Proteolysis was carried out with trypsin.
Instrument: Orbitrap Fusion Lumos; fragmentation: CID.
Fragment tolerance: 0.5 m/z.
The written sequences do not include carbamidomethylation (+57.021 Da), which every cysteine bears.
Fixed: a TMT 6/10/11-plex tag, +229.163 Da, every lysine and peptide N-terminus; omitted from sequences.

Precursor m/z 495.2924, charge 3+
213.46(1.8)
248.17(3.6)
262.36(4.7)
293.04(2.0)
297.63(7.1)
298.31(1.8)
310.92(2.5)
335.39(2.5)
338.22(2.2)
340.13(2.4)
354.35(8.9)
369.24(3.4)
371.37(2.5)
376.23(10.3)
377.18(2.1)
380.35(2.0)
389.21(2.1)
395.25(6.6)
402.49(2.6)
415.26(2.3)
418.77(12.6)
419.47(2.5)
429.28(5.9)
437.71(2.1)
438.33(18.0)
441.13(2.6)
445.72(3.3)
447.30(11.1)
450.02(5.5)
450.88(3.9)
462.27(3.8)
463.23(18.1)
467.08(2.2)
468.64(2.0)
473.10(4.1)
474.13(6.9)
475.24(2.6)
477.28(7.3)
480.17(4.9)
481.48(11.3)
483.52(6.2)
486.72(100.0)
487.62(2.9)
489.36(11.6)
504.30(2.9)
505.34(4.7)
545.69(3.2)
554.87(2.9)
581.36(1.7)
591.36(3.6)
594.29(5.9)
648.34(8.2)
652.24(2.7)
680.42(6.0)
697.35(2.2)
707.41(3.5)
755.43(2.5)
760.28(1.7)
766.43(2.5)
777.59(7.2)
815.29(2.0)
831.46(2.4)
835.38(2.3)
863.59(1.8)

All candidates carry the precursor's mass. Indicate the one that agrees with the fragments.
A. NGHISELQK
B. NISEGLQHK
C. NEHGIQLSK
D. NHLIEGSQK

The answer is NHLIEGSQK, option D.

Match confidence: almost certain, 99%
What each peak is:
  463.23 b2-H2O
  438.33 b6-H2O(2+)
  418.77 b5(2+)
  489.36 prec-H2O(3+)
  447.30 b6(2+)
  376.23 y1
  354.35 b4(2+)
  648.34 y4
  594.29 b3
  591.36 y3
  707.41 b4
  445.72 y6(2+)
  504.30 y2
  377.18 y1 isotope
  389.21 y5(2+)